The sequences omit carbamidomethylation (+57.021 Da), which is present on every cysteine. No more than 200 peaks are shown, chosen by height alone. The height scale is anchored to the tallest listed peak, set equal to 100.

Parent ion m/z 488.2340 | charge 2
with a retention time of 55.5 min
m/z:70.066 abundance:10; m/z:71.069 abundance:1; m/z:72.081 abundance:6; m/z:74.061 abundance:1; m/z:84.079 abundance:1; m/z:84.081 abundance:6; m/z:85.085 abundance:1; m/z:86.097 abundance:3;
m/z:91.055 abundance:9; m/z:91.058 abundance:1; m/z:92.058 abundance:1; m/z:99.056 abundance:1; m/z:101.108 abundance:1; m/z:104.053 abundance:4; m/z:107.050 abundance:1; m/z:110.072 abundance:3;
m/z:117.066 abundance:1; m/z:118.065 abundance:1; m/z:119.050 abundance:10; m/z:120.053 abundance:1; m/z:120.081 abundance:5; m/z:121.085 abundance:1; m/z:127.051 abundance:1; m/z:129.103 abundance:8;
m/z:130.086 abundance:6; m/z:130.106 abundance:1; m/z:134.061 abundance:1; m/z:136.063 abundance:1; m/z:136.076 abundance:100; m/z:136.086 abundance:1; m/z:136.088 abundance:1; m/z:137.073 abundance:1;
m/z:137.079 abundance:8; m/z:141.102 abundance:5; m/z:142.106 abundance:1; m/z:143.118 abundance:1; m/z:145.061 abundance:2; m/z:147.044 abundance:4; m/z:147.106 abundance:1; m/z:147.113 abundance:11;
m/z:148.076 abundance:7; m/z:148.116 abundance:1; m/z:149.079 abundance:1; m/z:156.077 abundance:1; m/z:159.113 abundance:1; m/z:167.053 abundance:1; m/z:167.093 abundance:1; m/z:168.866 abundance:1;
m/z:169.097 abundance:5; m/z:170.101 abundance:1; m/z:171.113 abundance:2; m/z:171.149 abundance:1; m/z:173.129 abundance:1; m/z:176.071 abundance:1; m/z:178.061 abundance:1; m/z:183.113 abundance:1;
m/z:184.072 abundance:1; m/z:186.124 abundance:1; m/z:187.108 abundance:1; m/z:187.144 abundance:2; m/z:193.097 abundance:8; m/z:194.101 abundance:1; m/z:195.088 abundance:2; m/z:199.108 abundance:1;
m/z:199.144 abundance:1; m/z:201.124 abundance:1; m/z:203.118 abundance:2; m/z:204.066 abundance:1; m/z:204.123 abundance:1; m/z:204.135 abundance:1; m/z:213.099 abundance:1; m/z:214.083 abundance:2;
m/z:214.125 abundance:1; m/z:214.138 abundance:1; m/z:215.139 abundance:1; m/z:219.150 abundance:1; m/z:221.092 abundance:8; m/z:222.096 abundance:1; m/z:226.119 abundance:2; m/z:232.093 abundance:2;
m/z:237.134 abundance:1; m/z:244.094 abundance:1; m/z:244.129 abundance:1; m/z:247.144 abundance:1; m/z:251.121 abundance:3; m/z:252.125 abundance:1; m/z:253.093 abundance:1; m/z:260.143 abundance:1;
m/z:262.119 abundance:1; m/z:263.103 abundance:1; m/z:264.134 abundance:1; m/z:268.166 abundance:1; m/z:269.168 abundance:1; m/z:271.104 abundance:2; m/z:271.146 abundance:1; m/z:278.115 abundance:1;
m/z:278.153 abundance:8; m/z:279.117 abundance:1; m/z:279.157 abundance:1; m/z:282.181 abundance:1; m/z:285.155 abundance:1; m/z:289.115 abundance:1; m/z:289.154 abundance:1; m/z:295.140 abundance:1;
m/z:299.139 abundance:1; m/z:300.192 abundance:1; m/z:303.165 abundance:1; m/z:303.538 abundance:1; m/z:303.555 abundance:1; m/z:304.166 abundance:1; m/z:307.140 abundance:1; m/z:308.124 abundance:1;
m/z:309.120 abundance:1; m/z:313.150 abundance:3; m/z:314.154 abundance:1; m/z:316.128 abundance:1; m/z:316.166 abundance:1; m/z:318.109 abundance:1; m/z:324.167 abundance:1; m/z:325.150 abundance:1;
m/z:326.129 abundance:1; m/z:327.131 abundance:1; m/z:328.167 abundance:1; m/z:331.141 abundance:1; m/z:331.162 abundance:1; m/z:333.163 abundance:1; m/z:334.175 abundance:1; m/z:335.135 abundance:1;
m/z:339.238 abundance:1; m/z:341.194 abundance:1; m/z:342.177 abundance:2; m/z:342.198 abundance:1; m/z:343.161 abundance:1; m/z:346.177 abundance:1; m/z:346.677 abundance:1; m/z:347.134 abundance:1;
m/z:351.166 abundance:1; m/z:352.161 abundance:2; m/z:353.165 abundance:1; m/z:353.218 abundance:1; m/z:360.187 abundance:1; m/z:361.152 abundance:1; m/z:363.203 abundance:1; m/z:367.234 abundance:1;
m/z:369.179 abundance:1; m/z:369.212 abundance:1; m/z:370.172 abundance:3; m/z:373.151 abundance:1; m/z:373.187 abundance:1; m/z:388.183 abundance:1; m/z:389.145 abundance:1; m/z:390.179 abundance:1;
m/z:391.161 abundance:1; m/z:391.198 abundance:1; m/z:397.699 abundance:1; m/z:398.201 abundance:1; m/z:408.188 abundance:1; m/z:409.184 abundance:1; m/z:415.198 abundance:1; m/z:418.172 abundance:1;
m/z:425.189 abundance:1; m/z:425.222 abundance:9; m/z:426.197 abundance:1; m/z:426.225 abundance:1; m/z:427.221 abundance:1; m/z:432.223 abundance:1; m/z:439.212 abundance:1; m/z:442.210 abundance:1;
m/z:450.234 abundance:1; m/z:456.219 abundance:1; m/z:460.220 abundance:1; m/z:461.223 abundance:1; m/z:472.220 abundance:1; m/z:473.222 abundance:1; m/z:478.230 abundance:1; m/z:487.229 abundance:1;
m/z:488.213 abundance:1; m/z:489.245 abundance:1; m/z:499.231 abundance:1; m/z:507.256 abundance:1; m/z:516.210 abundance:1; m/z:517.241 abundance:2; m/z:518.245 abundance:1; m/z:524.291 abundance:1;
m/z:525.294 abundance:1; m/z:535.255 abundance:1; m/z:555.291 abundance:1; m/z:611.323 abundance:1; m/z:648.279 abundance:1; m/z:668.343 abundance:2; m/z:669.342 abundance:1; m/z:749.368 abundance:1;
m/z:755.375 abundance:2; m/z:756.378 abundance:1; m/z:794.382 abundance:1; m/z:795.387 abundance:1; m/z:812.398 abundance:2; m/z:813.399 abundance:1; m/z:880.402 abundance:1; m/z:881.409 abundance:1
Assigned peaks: y1 +K (147.113), y2 +M (278.153), y3 +F (425.222), y4 +V (524.291), y5 +S (611.323), y6 +G (668.343), y7 +S (755.375), y8 +G (812.398), b2 +YG (221.092), b3 +S (308.124), y1-H2O (129.103), y1-NH3 (130.086), y2-H2O (260.143), y8-H2O (794.382), y8-H2O^2+ (397.699), b4-H2O (347.134), a2 (193.097), int(GS-CO) (117.066), int(GS-H2O) (127.051), int(GS) (145.061), int(SV-CO) (159.113), int(SV-H2O) (169.097), int(SV) (187.108), int(SGS-H2O) (214.083), int(VF-CO) (219.150), int(GSV-H2O) (226.119), int(SGS) (232.093), int(GSV) (244.129), int(VF) (247.144), int(FM-CO) (251.121), int(FM) (279.117), int(GSGS) (289.115), int(SVF-H2O) (316.166), int(SGSV) (331.162), int(SVF) (334.175), int(GSVF) (391.198), immonium V (72.081), immonium K-NH3 (84.081), immonium K (101.108), immonium M (104.053), immonium F (120.081), immonium Y (136.076), immonium K-NH3 isotope (85.085), immonium F isotope (121.085), y1-H2O isotope (130.106), y1 isotope (148.116), int(SV-H2O) isotope (170.101), a2 isotope (194.101), b2 isotope (222.096), int(FM-CO) isotope (252.125), y2 isotope (279.157), y8-H2O^2+ isotope (398.201), y3 isotope (426.225), y4 isotope (525.294), y6 isotope (669.342), y7 isotope (756.378), y8-H2O isotope (795.387), y8 isotope (813.399)
Proposed peptide: YGSGSVFMK
Match probability: 0.99
Modified residues: none; Chemical formula: C44H66N10O13S; Monoisotopic mass: 974.4532 Da; Mass error: +0.3 ppm; Share of listed intensity explained: 61%; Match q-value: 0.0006; Protein's organism: Staphylococcus aureus; Observed mass: 974.453 Da

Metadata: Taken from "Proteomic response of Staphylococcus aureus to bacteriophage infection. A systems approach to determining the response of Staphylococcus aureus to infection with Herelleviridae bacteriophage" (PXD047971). The sample material stems from Staphylococcus aureus. Recorded for this sample: strain: SA191REV (sequence type 239); material: cells; medium: LB. Proteins were cut into peptides with trypsin. Instrument | Q Exactive HF.